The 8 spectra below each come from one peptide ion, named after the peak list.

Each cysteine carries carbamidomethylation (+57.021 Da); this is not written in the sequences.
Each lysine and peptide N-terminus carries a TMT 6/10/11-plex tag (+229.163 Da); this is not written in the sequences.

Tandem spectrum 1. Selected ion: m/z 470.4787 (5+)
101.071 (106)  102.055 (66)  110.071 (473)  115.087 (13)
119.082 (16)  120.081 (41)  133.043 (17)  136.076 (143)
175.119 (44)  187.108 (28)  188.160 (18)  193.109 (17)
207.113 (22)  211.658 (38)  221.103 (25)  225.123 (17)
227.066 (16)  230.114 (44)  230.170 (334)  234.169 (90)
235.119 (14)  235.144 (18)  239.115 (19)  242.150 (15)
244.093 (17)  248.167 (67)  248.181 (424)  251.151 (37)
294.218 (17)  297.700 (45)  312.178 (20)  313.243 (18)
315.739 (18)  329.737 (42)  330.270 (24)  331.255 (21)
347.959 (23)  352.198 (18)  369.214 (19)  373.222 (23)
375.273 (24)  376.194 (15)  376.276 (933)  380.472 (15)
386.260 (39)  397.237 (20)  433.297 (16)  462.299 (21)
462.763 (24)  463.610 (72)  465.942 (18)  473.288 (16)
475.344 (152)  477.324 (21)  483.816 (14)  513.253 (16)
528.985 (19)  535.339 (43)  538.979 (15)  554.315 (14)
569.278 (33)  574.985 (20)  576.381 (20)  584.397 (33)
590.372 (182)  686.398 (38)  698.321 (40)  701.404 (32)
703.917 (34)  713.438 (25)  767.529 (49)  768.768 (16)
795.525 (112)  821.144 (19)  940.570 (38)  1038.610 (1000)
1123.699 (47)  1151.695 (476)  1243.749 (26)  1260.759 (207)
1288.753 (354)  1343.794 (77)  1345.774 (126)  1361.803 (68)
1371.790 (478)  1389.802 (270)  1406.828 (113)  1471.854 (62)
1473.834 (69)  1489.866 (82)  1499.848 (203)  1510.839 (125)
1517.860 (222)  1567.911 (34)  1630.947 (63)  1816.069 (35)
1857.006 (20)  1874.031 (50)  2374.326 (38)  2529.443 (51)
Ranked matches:
1. KAHQDIHTQLQDVK 99%
Matched intensity: 69%
Ions assigned:
- 101.071: immonium Q
- 110.071: immonium H
- 221.103: int HT-H2O
- 230.114: int TQ
- 230.170: tag ion
- 239.115: int HT
- 242.150: int QL
- 244.093: int QD
- 251.151: int IH
- 294.218: b1++
- 329.737: b2++
- 352.198: int IHT
- 376.276: y1
- 462.299: b4++
- 475.344: y2
- 590.372: y3
- 686.398: b8-H2O++
- 701.404: y4-NH3
- 767.529: a3
- 795.525: b3
- 1038.610: b5
- 1123.699: a6
- 1151.695: b6
- 1260.759: a7
- 1288.753: b7
- 1361.803: a8
- 1371.790: b8-H2O
- 1389.802: b8
- 1489.866: a9
- 1499.848: b9-H2O
- 1517.860: b9
- 1630.947: b10
- 1857.006: b12-NH3
- 1874.031: b12

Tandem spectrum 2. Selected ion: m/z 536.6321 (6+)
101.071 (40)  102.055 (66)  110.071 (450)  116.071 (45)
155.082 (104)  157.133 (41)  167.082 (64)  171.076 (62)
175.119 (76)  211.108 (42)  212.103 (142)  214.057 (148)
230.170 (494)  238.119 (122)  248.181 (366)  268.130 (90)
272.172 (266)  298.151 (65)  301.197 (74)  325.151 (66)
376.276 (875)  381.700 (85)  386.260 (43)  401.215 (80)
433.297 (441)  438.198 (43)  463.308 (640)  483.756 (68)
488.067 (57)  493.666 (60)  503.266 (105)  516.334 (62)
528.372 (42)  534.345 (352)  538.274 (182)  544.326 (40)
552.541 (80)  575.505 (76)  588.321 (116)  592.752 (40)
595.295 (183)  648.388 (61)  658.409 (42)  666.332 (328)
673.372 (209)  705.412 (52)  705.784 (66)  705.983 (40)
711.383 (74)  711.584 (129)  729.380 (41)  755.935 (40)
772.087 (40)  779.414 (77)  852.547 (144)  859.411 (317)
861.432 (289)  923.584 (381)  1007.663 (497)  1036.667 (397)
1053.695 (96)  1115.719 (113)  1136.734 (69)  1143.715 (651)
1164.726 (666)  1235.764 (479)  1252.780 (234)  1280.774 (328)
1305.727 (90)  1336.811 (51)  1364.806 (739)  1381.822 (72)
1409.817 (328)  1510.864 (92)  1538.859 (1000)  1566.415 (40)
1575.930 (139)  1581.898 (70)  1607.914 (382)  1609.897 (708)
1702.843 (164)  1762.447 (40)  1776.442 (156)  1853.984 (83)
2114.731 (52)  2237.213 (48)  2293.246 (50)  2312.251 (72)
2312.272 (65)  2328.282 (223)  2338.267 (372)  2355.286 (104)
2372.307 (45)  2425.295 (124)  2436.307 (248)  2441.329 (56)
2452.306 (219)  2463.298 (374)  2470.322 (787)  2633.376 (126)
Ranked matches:
1. GESLGIKHEEAPGHRPTTNPNASK 99%
Matched intensity: 43%
Ions assigned:
- 102.055: immonium E
- 110.071: immonium H
- 230.170: tag ion
- 376.276: y1
- 463.308: y2
- 503.266: b3
- 516.334: y3-H2O
- 528.372: int GIK
- 534.345: y3
- 648.388: y4
- 673.372: b5
- 705.412: b9++
- 1115.719: a7
- 1143.715: b7
- 1252.780: a8
- 1280.774: b8
- 1381.822: a9
- 1409.817: b9
- 1510.864: a10
- 1538.859: b10
- 1581.898: a11
- 1609.897: b11
- 2237.213: b17-H2O
- 2338.267: b18-H2O
- 2452.306: b19-H2O
- 2470.322: b19

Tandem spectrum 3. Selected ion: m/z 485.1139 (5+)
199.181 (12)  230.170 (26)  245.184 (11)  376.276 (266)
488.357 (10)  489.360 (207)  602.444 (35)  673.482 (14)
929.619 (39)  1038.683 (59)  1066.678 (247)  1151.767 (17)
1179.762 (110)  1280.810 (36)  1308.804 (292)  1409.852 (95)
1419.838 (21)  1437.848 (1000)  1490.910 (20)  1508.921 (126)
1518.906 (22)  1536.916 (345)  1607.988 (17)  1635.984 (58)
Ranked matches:
1. KALTGHLEEVVLALLK 99%
Matched intensity: 99%
Ions assigned:
- 230.170: tag ion
- 245.184: y2++
- 376.276: y1
- 489.360: y2
- 602.444: y3
- 673.482: y4
- 929.619: b5
- 1038.683: a6
- 1066.678: b6
- 1151.767: a7
- 1179.762: b7
- 1280.810: a8
- 1308.804: b8
- 1409.852: a9
- 1419.838: b9-H2O
- 1437.848: b9
- 1508.921: a10
- 1518.906: b10-H2O
- 1536.916: b10
- 1607.988: a11
- 1635.984: b11

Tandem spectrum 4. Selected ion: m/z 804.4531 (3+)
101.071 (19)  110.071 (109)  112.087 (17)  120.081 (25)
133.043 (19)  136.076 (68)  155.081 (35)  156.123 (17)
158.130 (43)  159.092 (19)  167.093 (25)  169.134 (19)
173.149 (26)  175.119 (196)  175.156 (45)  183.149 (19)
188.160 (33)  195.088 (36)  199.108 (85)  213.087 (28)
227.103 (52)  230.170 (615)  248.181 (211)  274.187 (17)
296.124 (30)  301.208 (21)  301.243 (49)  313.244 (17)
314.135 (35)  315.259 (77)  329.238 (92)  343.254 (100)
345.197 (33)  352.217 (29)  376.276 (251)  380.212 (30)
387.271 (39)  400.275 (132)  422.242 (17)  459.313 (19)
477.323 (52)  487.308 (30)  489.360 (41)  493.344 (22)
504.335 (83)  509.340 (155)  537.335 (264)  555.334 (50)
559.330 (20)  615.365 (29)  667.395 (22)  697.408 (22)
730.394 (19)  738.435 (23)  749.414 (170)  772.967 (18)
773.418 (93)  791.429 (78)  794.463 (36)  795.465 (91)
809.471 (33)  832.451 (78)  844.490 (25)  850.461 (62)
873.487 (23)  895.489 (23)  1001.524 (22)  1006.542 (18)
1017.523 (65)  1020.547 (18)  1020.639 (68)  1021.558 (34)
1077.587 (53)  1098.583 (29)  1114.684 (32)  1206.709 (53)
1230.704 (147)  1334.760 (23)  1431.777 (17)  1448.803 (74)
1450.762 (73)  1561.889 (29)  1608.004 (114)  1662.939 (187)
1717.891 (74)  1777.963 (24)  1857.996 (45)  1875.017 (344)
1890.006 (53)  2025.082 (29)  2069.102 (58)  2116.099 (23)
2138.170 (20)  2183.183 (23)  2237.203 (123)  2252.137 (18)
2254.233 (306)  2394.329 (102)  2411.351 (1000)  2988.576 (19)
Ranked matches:
1. LGHPDTLNQGEFKELVR 99%
Matched intensity: 55%
Ions assigned:
- 101.071: immonium Q
- 110.071: immonium H
- 112.087: immonium R-NH3
- 120.081: immonium F
- 175.119: y1
- 230.170: tag ion
- 274.187: y2
- 296.124: int PDT-H2O
- 314.135: int PDT
- 315.259: a1
- 343.254: b1
- 387.271: y3
- 400.275: b2
- 509.340: a3
- 537.335: b3
- 749.414: b5
- 832.451: b6-H2O
- 850.461: b6
- 1006.542: y15++
- 1020.639: y6
- 1077.587: b8
- 1206.709: y8
- 1334.760: y9
- 1431.777: y10-NH3
- 1448.803: y10
- 1561.889: y11
- 1662.939: y12
- 1777.963: y13
- 1857.996: y14-NH3
- 1875.017: y14
- 2025.082: b14
- 2069.102: y16
- 2138.170: b15
- 2411.351: p

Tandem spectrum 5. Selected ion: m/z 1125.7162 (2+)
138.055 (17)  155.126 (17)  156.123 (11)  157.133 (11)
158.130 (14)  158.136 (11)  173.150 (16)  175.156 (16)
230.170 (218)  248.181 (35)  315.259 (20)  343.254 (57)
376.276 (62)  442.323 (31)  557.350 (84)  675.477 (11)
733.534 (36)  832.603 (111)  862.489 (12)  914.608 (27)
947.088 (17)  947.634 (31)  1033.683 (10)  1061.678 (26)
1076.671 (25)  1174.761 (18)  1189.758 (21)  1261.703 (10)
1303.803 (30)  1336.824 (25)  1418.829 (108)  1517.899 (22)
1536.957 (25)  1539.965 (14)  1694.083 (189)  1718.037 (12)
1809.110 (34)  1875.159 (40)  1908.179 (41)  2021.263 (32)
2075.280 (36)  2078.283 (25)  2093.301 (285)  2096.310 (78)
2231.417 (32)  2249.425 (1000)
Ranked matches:
1. LVDKFLEDVKK 99%
Matched intensity: 42%
Ions assigned:
- 230.170: tag ion
- 315.259: a1
- 343.254: b1
- 376.276: y1
- 442.323: b2
- 557.350: b3
- 733.534: y2
- 832.603: y3
- 914.608: b4
- 947.634: y4
- 1033.683: a5
- 1061.678: b5
- 1076.671: y5
- 1174.761: b6
- 1189.758: y6
- 1303.803: b7
- 1336.824: y7
- 1418.829: b8
- 1517.899: b9
- 1694.083: y8
- 1809.110: y9
- 1875.159: b10
- 1908.179: y10

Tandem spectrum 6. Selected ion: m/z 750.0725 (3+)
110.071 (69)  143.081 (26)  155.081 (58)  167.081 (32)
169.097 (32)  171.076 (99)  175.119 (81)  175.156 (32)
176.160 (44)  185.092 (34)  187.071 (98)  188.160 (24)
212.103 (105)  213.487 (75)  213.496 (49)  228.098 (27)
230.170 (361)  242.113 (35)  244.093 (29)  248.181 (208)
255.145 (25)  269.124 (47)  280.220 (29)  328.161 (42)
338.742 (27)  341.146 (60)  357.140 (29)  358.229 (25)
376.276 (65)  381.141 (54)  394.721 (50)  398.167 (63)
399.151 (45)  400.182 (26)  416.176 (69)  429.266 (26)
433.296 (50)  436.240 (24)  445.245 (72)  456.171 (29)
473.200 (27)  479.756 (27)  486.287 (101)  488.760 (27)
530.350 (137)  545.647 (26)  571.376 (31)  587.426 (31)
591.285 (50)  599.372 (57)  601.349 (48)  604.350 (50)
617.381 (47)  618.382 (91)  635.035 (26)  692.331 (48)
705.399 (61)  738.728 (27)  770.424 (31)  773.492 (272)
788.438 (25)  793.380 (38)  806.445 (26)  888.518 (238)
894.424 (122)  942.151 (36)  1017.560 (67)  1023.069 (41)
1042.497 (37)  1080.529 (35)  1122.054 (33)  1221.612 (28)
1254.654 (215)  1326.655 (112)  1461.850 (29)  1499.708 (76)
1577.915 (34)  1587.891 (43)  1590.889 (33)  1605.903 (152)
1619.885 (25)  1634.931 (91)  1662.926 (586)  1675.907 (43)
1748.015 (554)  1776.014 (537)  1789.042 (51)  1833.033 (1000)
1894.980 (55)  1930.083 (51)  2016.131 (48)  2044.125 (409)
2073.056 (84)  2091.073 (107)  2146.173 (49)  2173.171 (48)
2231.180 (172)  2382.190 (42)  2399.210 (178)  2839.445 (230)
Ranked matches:
1. KADDESKGSGLGPNEG 99%
Matched intensity: 55%
Ions assigned:
- 155.081: int GP
- 187.071: y2-H2O
- 212.103: int PN
- 230.170: tag ion
- 244.093: int NE
- 269.124: int GPN
- 341.146: int PNE
- 398.167: y4-H2O
- 399.151: y4-NH3
- 416.176: y4
- 456.171: y5-NH3
- 473.200: y5
- 587.426: b1
- 773.492: b3
- 888.518: b4
- 1017.560: b5
- 1461.850: b7
- 1577.915: a9
- 1587.891: b9-H2O
- 1605.903: b9
- 1634.931: a10
- 1662.926: b10
- 1748.015: a11
- 1776.014: b11
- 1833.033: b12
- 1930.083: b13
- 2016.131: a14
- 2044.125: b14
- 2173.171: b15

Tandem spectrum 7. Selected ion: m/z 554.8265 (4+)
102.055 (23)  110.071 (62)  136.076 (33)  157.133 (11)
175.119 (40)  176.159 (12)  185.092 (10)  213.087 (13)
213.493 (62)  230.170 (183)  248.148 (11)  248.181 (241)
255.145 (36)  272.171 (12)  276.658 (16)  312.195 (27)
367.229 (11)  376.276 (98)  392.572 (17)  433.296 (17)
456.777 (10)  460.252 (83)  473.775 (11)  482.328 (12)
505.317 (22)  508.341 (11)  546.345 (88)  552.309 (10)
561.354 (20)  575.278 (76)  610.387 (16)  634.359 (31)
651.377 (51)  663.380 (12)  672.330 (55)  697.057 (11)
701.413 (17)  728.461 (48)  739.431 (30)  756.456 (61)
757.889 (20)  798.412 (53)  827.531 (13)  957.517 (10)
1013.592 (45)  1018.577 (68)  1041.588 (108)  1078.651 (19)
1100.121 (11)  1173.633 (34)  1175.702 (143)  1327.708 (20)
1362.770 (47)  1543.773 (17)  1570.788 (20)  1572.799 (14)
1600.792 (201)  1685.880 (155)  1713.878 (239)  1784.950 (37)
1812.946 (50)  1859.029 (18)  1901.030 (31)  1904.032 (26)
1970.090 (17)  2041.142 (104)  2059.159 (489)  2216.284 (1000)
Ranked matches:
1. RIQEVGEPSKEEK 90%
Matched intensity: 40%
Ions assigned:
- 102.055: immonium E
- 230.170: tag ion
- 376.276: y1
- 392.572: y6+++
- 456.777: b6++
- 482.328: b2-NH3
- 505.317: y2
- 610.387: b3-NH3
- 634.359: y3
- 728.461: a4
- 739.431: b4-NH3
- 756.456: b4
- 1013.592: a7
- 1041.588: b7
- 1078.651: y5
- 1175.702: y6
- 2216.284: p

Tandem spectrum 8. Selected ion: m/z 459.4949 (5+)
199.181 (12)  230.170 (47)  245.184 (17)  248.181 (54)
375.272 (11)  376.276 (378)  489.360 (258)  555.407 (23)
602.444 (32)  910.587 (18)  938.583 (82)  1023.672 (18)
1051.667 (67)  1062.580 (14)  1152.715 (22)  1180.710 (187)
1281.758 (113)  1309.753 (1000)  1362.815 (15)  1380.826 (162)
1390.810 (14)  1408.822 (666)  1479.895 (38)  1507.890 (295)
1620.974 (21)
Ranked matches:
1. DFKWKLDAILK 90%
Matched intensity: 21%
Ions assigned:
- 230.170: tag ion
- 245.184: y2++
- 376.276: y1
- 489.360: y2
- 602.444: y3
- 1620.974: b7

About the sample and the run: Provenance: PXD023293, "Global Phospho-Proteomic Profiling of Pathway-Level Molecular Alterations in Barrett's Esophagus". Sample: Homo sapiens. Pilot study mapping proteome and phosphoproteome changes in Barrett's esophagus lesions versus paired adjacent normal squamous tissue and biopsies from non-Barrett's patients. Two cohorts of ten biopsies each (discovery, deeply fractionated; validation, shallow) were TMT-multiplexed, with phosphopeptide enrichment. The protein sample was treated with trypsin for digestion. The instrument used was Q Exactive HF-X. These are deconvoluted peaks, so an ion of higher charge, the precursor included, can appear at its 1+ m/z.